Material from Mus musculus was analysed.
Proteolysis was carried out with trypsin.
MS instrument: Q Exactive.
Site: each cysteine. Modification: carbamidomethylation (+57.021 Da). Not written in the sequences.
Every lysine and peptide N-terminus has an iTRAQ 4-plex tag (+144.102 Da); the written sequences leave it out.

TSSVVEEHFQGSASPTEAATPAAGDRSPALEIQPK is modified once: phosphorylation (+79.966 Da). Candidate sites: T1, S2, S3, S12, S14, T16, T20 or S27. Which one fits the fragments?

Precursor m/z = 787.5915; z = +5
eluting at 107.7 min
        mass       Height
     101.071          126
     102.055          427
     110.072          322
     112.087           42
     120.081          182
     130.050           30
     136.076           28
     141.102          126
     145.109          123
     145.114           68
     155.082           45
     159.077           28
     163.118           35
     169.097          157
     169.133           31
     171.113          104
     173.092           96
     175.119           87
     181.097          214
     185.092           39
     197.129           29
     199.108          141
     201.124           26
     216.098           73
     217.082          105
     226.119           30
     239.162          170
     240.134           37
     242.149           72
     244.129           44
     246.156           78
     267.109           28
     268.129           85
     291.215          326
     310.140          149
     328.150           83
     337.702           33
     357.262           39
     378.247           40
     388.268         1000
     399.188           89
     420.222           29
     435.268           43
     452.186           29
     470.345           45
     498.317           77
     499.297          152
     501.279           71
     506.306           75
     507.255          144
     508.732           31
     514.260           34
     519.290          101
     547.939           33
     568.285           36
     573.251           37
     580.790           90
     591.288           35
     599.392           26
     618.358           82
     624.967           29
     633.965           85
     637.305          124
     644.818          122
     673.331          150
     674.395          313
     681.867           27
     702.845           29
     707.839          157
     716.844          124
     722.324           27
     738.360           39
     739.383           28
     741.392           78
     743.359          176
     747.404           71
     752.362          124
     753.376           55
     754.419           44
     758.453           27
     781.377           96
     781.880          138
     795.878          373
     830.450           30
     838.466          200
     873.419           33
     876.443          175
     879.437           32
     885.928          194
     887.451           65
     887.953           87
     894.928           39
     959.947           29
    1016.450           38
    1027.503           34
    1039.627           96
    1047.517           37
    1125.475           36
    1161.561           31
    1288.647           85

With the modification at S27, the peptide reads TSSVVEEHFQGSASPTEAATPAAGDRS(ph)PALEIQPK. The ions y10++ at 681.867, y11++ at 739.383 and y15++ at 887.451 fit S27 and not T20. Compatible with y11++ at 739.383, y15++ at 887.451 and b16++ at 894.928: S27. Not compatible: T16. For b14++ at 795.878, y15++ at 887.451 and b16++ at 894.928, S27 gives a match and placement on S14 gives none.

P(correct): 99%
Matched peaks:
m/z 101.071: Imm-Q
m/z 102.055: Imm-E
m/z 110.072: Imm-H
m/z 112.087: Imm-R-NH3
m/z 120.081: Imm-F
m/z 141.102: int PA-CO
m/z 145.109: whole tag
m/z 155.082: int AT-H2O
m/z 159.077: int SA
m/z 169.097: int PA
m/z 171.113: int PT-CO
m/z 173.092: int AT
m/z 181.097: int PT-H2O
m/z 185.092: int SP
m/z 199.108: int PT
m/z 216.098: int GSA
m/z 226.119: int QP
m/z 240.134: int PAA
m/z 242.149: int IQ
m/z 244.129: int AAT
m/z 246.156: b1
m/z 267.109: int EH
m/z 291.215: y1
m/z 310.140: int PTE-H2O
m/z 328.150: int PTE
m/z 388.268: y2
m/z 399.188: int PTEA
m/z 420.222: b3
m/z 498.317: y3-H2O
m/z 499.297: y3-NH3
m/z 501.279: b4-H2O
m/z 507.255: b8++
m/z 519.290: b4
m/z 568.285: int PAAGDR
m/z 580.790: b9++
m/z 618.358: b5
m/z 644.818: b10++
m/z 673.331: b11++
m/z 681.867: y10++
m/z 707.839: b12-H2O++
m/z 716.844: b12++
m/z 739.383: y11++
m/z 743.359: b13-H2O++
m/z 747.404: b6
m/z 752.362: b13++
m/z 754.419: y13-H3PO4++
m/z 758.453: y5
m/z 795.878: b14++
m/z 838.466: y15-H3PO4++
m/z 876.443: b7
m/z 885.928: b16-H2O++
m/z 887.451: y15++
m/z 887.953: y15++ isotope
m/z 894.928: b16++
m/z 1039.627: y8